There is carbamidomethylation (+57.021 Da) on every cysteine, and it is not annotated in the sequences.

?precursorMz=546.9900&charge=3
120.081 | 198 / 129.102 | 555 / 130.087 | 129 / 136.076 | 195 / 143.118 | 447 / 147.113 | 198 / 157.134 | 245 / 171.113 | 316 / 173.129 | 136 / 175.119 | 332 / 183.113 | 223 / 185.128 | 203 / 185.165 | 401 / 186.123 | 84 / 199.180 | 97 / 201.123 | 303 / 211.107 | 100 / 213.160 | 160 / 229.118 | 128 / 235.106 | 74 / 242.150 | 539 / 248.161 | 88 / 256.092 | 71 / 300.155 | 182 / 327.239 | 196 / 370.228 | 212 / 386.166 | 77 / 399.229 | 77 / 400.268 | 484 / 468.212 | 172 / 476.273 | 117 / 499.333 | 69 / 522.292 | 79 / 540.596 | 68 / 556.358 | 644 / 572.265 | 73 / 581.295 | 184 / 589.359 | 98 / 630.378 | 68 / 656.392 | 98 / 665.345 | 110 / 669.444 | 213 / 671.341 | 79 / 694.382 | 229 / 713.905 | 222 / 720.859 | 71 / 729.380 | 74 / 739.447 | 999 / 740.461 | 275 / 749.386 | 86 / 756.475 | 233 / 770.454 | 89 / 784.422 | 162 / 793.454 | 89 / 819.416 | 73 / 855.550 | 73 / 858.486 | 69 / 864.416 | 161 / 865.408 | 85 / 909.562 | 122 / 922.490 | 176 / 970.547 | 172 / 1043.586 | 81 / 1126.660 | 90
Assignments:
- y1 +R, 175.119
- y3 +PK, 400.268
- y4 +V, 499.333
- y5 +G, 556.358
- y6 +L, 669.444
- y7 +S, 756.475
- y8 +V, 855.550
- y11 +GVD, 1126.660
- y13++ +GK, 656.392
- y14++ +D, 713.905
- y14+++, 476.273
- y15++ +L, 770.454
- b2 +VL, 213.160
- b8, 784.422
- y7-NH3, 739.447
- y7-NH3++, 370.228
- a2, 185.165
Match: VLDGKGVDVSLGVPKR (very strong, 99%)
PTMs: none
Chemical formula: C72H127N21O22
Precursor mass error: +1.0 ppm
Matched intensity: 38%
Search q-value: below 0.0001
Taxon: Nasonia vitripennis
Order taken from the database: G4-K5, G6-D8, P14-K15
Another precursor seems to contribute: AVEVLISM(ox)SK, 2+, precursor 546.80. Ions: y1 147.113, b2 171.113, b3 300.155, y4 468.212, y5 581.295, y6 694.382, y7 793.454, y8 922.490

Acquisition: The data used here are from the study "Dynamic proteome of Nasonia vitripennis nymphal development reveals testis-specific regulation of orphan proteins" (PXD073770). Sample organism: Nasonia vitripennis. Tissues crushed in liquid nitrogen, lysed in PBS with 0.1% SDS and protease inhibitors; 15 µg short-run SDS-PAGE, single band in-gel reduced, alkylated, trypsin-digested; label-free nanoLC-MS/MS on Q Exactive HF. The sample was digested using trypsin. What were the spectra measured on? Q Exactive HF.